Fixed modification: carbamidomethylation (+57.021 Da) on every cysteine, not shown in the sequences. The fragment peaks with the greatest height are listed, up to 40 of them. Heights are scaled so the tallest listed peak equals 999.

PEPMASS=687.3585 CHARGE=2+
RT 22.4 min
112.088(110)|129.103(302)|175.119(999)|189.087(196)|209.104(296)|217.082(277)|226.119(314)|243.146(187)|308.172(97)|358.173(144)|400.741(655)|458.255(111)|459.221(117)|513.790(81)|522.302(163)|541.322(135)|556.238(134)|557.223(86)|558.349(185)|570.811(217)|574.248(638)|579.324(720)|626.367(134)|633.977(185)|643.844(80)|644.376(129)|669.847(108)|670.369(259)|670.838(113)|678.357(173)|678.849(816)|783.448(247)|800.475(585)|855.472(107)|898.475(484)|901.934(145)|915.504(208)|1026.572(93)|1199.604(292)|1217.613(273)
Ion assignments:
112.088	Imm-R-NH3
175.119	y1
189.087	a2
217.082	b2
243.146	int NK
358.173	int NKD
400.741	y6^2
458.255	y7^2
459.221	b4
513.790	y8-NH3^2
522.302	y8^2
541.322	y4-NH3
556.238	b5-H2O
557.223	b5-NH3
558.349	y4
570.811	y9-NH3^2
574.248	b5
579.324	y9^2
643.844	y10^2
670.369	y5-NH3
678.357	precursor-H2O^2
678.849	precursor-NH3^2
783.448	y6-NH3
800.475	y6
898.475	y7-NH3
915.504	y7
1026.572	y8-NH3
1199.604	b10
Hits: {"SENKDIENLRR": 0.99}
Modifications: none; Explained intensity: 79%; Backbone bonds with an ion: 7 of 10; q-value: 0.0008; Protein match: Kinectin (KTN1, Q86UP2); Organism: Homo sapiens; Precursor neutral mass: 1372.702 Da; Stretches of unproven order: I6-E7, N8-R10

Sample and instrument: The sample: material: SDS-PAGE gel band of immunoprecipitate; treatment: immunoprecipitation with monoclonal antibody; extract: antibody pull-down, in-gel digest. Proteolysis was carried out with trypsin. For these spectra the fragmentation method was HCD.